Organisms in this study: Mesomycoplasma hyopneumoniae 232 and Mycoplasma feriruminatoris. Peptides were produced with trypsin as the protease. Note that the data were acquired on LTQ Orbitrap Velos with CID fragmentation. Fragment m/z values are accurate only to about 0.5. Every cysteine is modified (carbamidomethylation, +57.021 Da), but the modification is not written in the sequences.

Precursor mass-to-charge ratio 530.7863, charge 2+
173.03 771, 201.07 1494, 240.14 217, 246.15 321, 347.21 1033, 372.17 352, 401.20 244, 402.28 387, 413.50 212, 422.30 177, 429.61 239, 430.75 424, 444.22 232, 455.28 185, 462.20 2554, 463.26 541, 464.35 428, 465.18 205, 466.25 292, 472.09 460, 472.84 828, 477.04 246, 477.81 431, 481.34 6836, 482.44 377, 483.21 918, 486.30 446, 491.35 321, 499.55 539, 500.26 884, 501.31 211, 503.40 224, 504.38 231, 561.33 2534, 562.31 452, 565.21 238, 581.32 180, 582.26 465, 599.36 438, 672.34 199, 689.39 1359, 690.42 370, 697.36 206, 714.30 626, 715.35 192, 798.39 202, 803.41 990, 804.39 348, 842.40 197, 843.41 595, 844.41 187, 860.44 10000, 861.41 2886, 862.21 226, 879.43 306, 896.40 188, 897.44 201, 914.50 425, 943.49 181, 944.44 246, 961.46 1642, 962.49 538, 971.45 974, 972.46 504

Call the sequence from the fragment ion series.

Precursor at m/z 530.7863 and 2+, hence neutral mass 1059.558 Da.

The y-ion series, read from the C-terminus, with a start of 19.018 (water plus a proton):
y2 246.15: +227.13 = possibly A + R, or K/Q + V, or L/I + N
y3 347.21: +101.06 = T
y4 462.20: +114.99 = D
y5 561.33: +99.13 = V
y6 689.39: +128.06 = K/Q
y7 803.41: +114.02 = N
y8 860.44: +57.03 = G
y9 961.46: +101.02 = T
Spacing between the final y ion and MH+: 99.11 = V

The b series is read from the N-terminus and starts from a proton (1.007):
b2 201.07: +200.06 = possibly A + E, or L/I + S, or T + V
b4 372.17: +171.10 = possibly G + N
b5 500.26: +128.09 = K/Q
b6 599.36: +99.10 = V
b7 714.30: +114.94 = D
b9 914.50: +200.20 = possibly A + E, or L/I + S, or T + V
The whole peptide (MH+ - H2O) lies 128.05 above the last b ion, matching K/Q

Joining the ladders at b 914.50 and y 246.15: 99.08 = V

matched_peptide = VTGNQVDTVK; calculated_mass = 1059.556 Da. The ladders do not distinguish K from Q.

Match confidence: confident, 99%
Marked peaks:
y2 +VK 246.15
y3 +T 347.21
y4 +D 462.20
y5 +V 561.33
y6 +Q 689.39
y7 +N 803.41
y7++ 402.28
y8 +G 860.44
y8++ 430.75
y9 +T 961.46
y9++ 481.34
b2 +VT 201.07
b4 +GN 372.17
b5 +Q 500.26
b6 +V 599.36
b7 +D 714.30
b9 +TV 914.50
y4-H2O 444.22
y6-NH3 672.34
y8-H2O 842.40
y8-NH3 843.41
y9-H2O 943.49
y9-NH3 944.44
b3-H2O 240.14
b5-NH3 483.21
b6-H2O 581.32
b6-NH3 582.26
b7-NH3 697.36
b8-NH3 798.39
b9-H2O 896.40
b9-NH3 897.44
a2 173.03
y4 isotope 463.26
b5 isotope 501.31
y5 isotope 562.31
y6 isotope 690.42
b7 isotope 715.35
y7 isotope 804.39
y8-NH3 isotope 844.41
y8 isotope 861.41
y9 isotope 962.49